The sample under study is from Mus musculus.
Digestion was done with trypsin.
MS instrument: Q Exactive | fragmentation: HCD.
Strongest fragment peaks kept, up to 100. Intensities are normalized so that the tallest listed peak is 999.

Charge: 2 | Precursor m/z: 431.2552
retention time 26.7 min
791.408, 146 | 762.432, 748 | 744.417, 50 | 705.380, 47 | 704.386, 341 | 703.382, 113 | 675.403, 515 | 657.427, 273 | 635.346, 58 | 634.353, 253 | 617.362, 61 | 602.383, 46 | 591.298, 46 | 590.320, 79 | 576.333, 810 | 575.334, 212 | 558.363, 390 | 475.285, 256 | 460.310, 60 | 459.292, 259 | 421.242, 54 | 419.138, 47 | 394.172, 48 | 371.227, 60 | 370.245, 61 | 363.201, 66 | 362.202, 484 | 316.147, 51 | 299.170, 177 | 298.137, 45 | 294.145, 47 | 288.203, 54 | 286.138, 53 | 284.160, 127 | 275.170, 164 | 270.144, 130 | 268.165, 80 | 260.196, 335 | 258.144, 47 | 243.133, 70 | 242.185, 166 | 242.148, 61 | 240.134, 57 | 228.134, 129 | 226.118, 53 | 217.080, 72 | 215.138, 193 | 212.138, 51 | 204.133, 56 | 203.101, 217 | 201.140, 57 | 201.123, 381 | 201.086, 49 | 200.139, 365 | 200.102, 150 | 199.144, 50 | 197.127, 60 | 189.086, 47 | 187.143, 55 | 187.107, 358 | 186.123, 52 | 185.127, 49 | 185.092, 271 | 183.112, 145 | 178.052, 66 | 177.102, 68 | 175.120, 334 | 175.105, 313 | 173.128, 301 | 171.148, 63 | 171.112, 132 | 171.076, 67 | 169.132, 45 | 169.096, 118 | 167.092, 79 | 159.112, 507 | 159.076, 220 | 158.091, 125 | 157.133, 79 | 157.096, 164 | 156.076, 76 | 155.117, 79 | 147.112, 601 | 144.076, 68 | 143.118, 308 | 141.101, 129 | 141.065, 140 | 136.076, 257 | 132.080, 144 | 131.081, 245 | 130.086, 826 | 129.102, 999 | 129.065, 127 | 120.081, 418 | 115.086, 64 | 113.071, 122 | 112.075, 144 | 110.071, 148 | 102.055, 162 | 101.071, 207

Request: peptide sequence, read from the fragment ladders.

The precursor m/z of 431.2552 at charge 2+ translates to a neutral mass of 860.496 Da.

We read the y series from the C-terminus, starting from water plus a proton (19.018):
y1 147.112: +128.094 = K
y 275.170: +128.058 = tentatively Q, or A + G, order unknown
y 362.202: +87.032 = S
y 475.285: +113.083 = L/I
y 576.333: +101.048 = T
y 675.403: +99.070 = V
y 762.432: +87.029 = S
Step from the last y ion to MH+: 99.07 = V

What the steps support is VSVTLS<gap 128.058>K; they leave the rest open. Each L may be isoleucine.

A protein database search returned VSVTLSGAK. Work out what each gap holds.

GA weighs 128.059, for the gap of 128.058.
Calculated mass 860.497 Da; observed 860.496 Da.

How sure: 0.99
Assignments: 129.102 [y(1)-H2O] | 130.086 [y(1)-NH3] | 147.112 [y(1)] | 159.112 [a(2)] | 169.096 [b(2)-H2O] | 187.107 [b(2)] | 200.139 [y(2)-H2O] | 201.123 [y(2)-NH3] | 201.140 [y(2)-H2O M+1] | 258.144 [y(3)-NH3] | 268.165 [b(3)-H2O] | 275.170 [y(3)] | 362.202 [y(4)] | 475.285 [y(5)] | 576.333 [y(6)] | 675.403 [y(7)] | 744.417 [y(8)-H2O] | 762.432 [y(8)]